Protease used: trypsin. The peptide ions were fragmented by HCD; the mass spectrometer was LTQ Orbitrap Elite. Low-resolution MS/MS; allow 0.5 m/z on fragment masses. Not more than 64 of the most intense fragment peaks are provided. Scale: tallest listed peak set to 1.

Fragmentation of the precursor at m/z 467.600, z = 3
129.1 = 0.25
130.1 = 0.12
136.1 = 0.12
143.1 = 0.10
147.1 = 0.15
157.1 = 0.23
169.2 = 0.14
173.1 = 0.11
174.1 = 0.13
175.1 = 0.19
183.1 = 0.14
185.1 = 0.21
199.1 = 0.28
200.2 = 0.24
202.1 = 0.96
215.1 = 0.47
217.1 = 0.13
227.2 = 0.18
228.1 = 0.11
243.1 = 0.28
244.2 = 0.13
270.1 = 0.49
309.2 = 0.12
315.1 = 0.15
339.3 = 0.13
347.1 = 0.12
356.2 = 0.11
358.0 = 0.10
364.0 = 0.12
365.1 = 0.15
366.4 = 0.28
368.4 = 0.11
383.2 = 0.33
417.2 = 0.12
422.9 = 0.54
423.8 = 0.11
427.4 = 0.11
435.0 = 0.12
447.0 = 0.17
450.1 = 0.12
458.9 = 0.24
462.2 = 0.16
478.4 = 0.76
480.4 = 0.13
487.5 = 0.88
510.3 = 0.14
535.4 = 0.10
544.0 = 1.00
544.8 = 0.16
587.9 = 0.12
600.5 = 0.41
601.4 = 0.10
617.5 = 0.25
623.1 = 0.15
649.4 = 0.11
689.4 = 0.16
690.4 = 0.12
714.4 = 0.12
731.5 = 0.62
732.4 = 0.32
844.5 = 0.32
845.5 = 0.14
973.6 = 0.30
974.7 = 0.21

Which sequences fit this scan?
SNIIEINSLNKR
Confidence: 99%
Could also be: none found

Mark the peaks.
y(1): 175.1
y(3): 417.2
y(5): 617.5
y(5) 2+: 309.2
y(6): 731.5
y(6) 2+: 366.4
y(7): 844.5
y(7) 2+: 422.9
y(8): 973.6
y(8) 2+: 487.5
y(9) 2+: 544.0
y(10) 2+: 600.5
b(2): 202.1
b(3): 315.1
y(6)-NH3: 714.4
y(8)-H2O 2+: 478.4
b(2)-NH3: 185.1
a(2): 174.1
y(6) isotope: 732.4
y(7) isotope: 845.5
y(8) isotope: 974.7

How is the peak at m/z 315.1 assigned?
Peak at m/z 315.1, assigned b(3): the first 3 residues (SNI), charge 1+.

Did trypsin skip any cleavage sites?
After K11; 1 in total.

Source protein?
ABC transporter related (Ccel_1918, B8I3C3, Ruminiclostridium cellulolyticum), residues 2 to 13.

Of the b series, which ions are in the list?
b2 and b3.